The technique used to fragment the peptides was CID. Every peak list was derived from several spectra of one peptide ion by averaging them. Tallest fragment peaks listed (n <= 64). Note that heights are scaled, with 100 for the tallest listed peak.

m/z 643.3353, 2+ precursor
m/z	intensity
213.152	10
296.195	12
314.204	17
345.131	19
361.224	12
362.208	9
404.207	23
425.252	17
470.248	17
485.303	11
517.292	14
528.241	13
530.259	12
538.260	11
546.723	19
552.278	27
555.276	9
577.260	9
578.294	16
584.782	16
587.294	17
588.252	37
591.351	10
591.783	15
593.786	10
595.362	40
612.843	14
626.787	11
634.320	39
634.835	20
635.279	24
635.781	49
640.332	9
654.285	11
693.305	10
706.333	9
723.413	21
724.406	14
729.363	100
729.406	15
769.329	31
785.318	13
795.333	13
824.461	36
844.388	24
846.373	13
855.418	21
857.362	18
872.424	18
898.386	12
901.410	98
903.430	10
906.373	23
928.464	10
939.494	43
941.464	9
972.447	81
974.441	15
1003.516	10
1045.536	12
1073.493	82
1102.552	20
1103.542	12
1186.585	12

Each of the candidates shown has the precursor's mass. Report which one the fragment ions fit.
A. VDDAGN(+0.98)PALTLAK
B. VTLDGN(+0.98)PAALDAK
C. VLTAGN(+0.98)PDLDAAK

Answer C: VLTAGN(+0.98)PDLDAAK. Count of matched b and y ions: 2 for A, 5 for B and 11 for C.

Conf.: firm
Annotated peaks: b2 213.15; b3-H2O 296.20; b3 314.20; int(TAGN(+0.98)) 345.13; y4 404.21; y5 517.29; y11-H2O^2 528.24; y12-H2O^2 584.78; y12^2 593.79; precursor-H2O^2 634.32; y7 729.36; y8 844.39; y9 901.41; y10 972.45; y11 1073.49; y12 1186.59